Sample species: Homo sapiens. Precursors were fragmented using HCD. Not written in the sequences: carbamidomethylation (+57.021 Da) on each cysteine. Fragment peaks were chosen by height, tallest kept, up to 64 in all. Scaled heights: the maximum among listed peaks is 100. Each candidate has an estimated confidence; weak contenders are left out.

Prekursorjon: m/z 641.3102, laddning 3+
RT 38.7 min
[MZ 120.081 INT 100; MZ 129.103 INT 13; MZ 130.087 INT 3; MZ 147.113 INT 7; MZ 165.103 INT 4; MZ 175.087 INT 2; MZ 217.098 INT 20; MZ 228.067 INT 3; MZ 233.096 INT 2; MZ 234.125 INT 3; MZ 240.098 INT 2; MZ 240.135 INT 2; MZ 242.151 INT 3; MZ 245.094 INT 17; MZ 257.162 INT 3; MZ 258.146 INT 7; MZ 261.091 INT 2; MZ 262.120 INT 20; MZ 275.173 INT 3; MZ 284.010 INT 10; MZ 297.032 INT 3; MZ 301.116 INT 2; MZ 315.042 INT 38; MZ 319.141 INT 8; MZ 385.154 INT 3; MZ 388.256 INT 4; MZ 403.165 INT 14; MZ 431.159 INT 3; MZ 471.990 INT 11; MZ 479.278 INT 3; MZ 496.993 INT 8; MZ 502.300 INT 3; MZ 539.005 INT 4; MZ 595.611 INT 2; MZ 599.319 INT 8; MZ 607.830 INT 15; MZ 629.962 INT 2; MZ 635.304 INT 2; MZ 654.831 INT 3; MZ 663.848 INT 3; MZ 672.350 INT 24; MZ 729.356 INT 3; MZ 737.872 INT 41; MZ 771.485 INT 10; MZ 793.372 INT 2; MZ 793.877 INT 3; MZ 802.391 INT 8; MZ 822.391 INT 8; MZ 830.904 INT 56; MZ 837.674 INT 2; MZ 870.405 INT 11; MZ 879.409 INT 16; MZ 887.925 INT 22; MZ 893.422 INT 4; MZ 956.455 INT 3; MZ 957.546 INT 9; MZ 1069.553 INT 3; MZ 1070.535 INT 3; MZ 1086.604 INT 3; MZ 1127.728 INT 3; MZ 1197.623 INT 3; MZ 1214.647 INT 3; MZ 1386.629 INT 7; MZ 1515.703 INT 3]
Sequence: FNGEMEQEADRINLQK
Confidence: 99%
Modifications: none | Molecular formula: C80H128N24O29S | Calculated mass: 1920.9000 Da | Matched intensity: 71% | Cleavages seen: 12 of 15 | Organism: Homo sapiens | Neutral mass: 1920.909 Da
Fragment ions: 120.081 imm F, 129.103 y1-H2O, 130.087 y1-NH3, 147.113 y1, 233.096 internal EM-CO, 234.125 a2, 242.151 internal LQ, 245.094 b2-NH3, 257.162 y2-H2O, 258.146 y2-NH3, 261.091 internal EM, 262.120 b2, 275.173 y2, 301.116 internal NGE, 319.141 b3, 388.256 y3, 431.159 b4-NH3, 479.278 y8 2+, 502.300 y4, 599.319 y10-NH3 2+, 607.830 y10 2+, 635.304 p-H2O 3+, 672.350 y11 2+, 729.356 y12-NH3 2+, 737.872 y12 2+, 771.485 y6, 793.877 y13-NH3 2+, 802.391 y13 2+, 822.391 y14-NH3 2+, 830.904 y14 2+, 879.409 b15-H2O 2+, 887.925 y15 2+, 957.546 y8, 1197.623 y10-NH3, 1214.647 y10